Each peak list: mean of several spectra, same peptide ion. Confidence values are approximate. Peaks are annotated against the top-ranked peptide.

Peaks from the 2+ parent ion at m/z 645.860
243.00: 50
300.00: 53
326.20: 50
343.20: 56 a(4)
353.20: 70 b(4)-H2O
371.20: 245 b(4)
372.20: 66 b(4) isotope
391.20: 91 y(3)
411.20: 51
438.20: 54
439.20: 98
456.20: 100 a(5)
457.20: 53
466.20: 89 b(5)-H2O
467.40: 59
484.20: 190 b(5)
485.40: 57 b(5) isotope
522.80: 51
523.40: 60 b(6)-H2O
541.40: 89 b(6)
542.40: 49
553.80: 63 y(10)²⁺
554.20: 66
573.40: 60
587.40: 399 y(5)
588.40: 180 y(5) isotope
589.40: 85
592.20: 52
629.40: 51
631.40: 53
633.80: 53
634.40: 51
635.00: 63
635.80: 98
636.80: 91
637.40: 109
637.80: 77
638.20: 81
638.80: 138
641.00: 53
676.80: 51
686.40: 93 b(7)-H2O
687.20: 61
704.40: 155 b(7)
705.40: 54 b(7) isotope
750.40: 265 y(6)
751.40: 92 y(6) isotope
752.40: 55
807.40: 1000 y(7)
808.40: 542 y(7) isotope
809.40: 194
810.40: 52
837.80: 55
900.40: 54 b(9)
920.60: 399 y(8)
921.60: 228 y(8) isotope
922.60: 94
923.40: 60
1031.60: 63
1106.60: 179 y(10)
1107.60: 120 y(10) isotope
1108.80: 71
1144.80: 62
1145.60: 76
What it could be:
#1 IAGEIGYPVMIK, probability 99%
Modified residues: none; Formula: C60H99N13O16S; Monoisotopic mass: 1289.7053 Da; Backbone bonds with an ion: 6 of 11

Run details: Derived from Danio rerio. Tandem mass spectra were obtained by CID. Fragment m/z values are accurate only to about 0.5.